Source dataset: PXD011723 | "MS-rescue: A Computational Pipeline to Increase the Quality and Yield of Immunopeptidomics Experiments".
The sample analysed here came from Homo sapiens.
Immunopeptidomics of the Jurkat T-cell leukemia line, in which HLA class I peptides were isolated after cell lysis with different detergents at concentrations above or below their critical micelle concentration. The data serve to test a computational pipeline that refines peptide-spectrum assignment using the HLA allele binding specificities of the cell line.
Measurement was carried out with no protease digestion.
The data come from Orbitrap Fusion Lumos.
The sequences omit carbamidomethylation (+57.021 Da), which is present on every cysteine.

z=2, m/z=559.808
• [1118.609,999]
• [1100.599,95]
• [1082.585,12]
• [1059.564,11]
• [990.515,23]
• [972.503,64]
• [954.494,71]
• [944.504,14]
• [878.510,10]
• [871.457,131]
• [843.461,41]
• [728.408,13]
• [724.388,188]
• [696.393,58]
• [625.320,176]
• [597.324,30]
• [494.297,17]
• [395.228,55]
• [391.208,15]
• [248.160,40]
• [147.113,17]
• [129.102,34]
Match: RAYPHVFTK - 99%
Modifications: none; Calculated mass: 1117.6033 Da; Explained intensity: 93%; Bonds covered: 5 of 8; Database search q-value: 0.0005; Protein: Cytochrome b-c1 complex subunit 8 (UQCRQ, O14949); Species: Homo sapiens; Observed mass: 1117.601 Da; Residues whose order the peaks leave open: R1-Y3, P4-H5
Peak annotations: y1 +K = 147.11 | y2 +T = 248.16 | y3 +F = 395.23 | y4 +V = 494.30 | y6 +PH = 728.41 | b3 +RAY = 391.21 | b5 +PH = 625.32 | b6 +V = 724.39 | b7 +F = 871.46 | b8 +T = 972.50 | y1-H2O = 129.10 | y8-H2O = 944.50 | b8-H2O = 954.49 | a5 = 597.32 | a6 = 696.39 | a7 = 843.46 | parent = 1118.61